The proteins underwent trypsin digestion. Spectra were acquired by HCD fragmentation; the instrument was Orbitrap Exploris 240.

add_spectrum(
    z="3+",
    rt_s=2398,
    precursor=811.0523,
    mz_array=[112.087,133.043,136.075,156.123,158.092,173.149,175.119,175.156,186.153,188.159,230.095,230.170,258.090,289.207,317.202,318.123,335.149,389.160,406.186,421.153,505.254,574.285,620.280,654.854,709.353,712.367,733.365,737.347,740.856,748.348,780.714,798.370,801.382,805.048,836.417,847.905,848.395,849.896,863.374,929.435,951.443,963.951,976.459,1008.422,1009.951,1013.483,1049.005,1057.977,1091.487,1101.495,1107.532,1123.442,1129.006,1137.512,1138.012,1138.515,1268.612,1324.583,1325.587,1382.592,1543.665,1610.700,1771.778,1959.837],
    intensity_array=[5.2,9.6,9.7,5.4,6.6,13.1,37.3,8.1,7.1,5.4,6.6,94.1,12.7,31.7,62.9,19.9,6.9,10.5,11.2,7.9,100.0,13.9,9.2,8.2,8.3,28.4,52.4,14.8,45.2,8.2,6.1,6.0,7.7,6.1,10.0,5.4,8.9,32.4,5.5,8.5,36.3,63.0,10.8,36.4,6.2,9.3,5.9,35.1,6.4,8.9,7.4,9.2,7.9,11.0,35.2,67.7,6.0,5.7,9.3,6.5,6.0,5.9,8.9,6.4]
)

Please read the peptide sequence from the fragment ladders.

The 3+ precursor at m/z 811.0523 corresponds to a neutral mass of 2430.135 Da.

y series, C-terminal residue first, counted from water plus a proton (19.018):
y1 175.119: +156.101 = R
y2 335.149: +160.030 = C(+57.02)
y3 406.186: +71.037 = A
y4 505.254: +99.068 = V
y5 620.280: +115.026 = D
y6 733.365: +113.085 = L/I
y7 848.395: +115.030 = D
y8 1008.422: +160.027 = C(+57.02)
y9 1123.442: +115.020 = D
From: last y ion; to: whole peptide (MH+); difference: 1307.70 = an unread stretch

b series, read from the N-terminus, beginning at a proton (1.007):
b1 317.202: +316.195 = S with the terminal +229.16
b3 574.285: +257.083 = a gap that fits C(+57.02) + P, or E + Q (order open)
b4 737.347: +163.062 = Y
b5 836.417: +99.070 = V
b6 951.443: +115.026 = D

Across the two ladders, b 951.443 to the complement of y 1123.442: 357.26 = K(+229.16)

Reading, N- to C-terminus: (+229.16)-S<gap 257.083>YVDK(+229.16)DC(+57.02)DLDVAC(+57.02)R (unresolved stretches are given as masses). Any L could be I.

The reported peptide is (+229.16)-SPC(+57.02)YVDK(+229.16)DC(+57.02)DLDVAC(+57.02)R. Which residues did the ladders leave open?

The gap of 257.083 is PC(+57.02), calculated 257.083.
Whole peptide: calculated 2430.138 Da, measured 2430.135.

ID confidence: 99%
Labelled peaks: 112.087 imm R-17, 133.043 imm C(cam), 136.075 imm Y, 158.092 y1-17, 175.119 y1, 230.095 int PC(+57.02)-28, 230.170 cleaved tag, 258.090 int PC(+57.02), 289.207 a1, 317.202 b1, 318.123 y2-17, 335.149 y2, 389.160 y3-17, 406.186 y3, 421.153 int PC(+57.02)Y, 505.254 y4, 574.285 b3, 620.280 y5, 654.854 b7^2+, 709.353 a4, 712.367 b8^2+, 733.365 y6, 737.347 b4, 740.856 y10^2+, 748.348 int DK(+229.16)DC(+57.02), 798.370 y11^2+, 805.048 parent-18^3+, 836.417 b5, 847.905 y12^2+, 848.395 y7, 849.896 b10^2+, 929.435 y13^2+, 951.443 b6, 963.951 b12^2+, 1008.422 y8, 1013.483 b13^2+, 1049.005 b14^2+, 1057.977 y15^2+, 1123.442 y9